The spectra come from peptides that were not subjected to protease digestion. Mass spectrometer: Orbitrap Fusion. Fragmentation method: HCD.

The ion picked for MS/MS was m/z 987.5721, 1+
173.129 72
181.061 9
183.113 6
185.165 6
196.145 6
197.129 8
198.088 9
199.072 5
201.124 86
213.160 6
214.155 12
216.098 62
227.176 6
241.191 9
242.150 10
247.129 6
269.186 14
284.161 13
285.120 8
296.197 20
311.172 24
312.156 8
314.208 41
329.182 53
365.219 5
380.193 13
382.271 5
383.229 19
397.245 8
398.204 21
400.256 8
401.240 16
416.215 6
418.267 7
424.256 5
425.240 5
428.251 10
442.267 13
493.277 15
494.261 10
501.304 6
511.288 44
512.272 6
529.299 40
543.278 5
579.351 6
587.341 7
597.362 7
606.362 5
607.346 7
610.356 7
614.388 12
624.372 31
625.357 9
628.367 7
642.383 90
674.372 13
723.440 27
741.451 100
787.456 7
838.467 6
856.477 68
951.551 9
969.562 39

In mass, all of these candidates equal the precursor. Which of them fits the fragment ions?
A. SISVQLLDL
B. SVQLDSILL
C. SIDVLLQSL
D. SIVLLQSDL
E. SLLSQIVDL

Final answer: E, SLLSQIVDL. b and y ions that find a matching peak: 6 for A, 3 for B, 3 for C, 5 for D and 11 for E.

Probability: 95%
Peaks accounted for: 247.129 = y2, 587.341 = y5, 674.372 = y6, 787.456 = y7, 201.124 = b2, 314.208 = b3, 401.240 = b4, 529.299 = b5, 642.383 = b6, 741.451 = b7, 856.477 = b8, 383.229 = b4-H2O, 511.288 = b5-H2O, 512.272 = b5-NH3, 624.372 = b6-H2O, 625.357 = b6-NH3, 723.440 = b7-H2O, 838.467 = b8-H2O, 173.129 = a2, 501.304 = a5, 614.388 = a6, 969.562 = prec-H2O, 185.165 = int. IV-CO, 198.088 = int. SQ-H2O, 213.160 = int. IV, 214.155 = int. QI-CO, 216.098 = int. SQ, 227.176 = int. LL, 242.150 = int. QI, 311.172 = int. LSQ-H2O, 329.182 = int. LSQ, 428.251 = int. SQIV, 442.267 = int. LLSQ